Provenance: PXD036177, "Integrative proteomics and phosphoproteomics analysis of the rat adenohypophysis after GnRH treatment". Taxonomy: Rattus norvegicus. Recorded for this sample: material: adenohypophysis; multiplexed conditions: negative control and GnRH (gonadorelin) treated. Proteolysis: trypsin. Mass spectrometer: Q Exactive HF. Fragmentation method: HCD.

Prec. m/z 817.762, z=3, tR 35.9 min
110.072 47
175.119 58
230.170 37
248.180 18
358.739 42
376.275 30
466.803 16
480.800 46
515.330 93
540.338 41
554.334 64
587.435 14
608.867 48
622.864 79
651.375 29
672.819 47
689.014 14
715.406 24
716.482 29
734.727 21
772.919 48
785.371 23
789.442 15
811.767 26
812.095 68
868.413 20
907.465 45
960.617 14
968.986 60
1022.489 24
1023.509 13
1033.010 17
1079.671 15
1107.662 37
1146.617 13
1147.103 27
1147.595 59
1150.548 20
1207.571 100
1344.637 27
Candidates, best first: {"[+229.1629]-K[+229.1629]EPFFHGQDNYDQLVR": "90%"}
Chemical formula: C106[13C]8H169N27[15N]2O31
Matched intensity: 74%
Bonds covered: 11 of 15
Observed mass: 2450.264 Da
Stretches of unproven order: P3-F4, N10-D12, L14-V15
Annotated peaks:
imm H: 110.072
y1: 175.119
tag ion: 230.170
b2++: 358.739
b4++: 480.800
y4: 515.330
b5++: 554.334
b1: 587.435
b6++: 622.864
b7++: 651.375
y11++: 672.819
b8++: 715.406
b9++: 772.919
precursor-H2O+++: 811.767
precursor-NH3+++: 812.095
y14++: 868.413
y7: 907.465
b12++: 968.986
y8: 1022.489
b13++: 1033.010
a5: 1079.671
b5: 1107.662
y9: 1150.548
y10: 1207.571
y11: 1344.637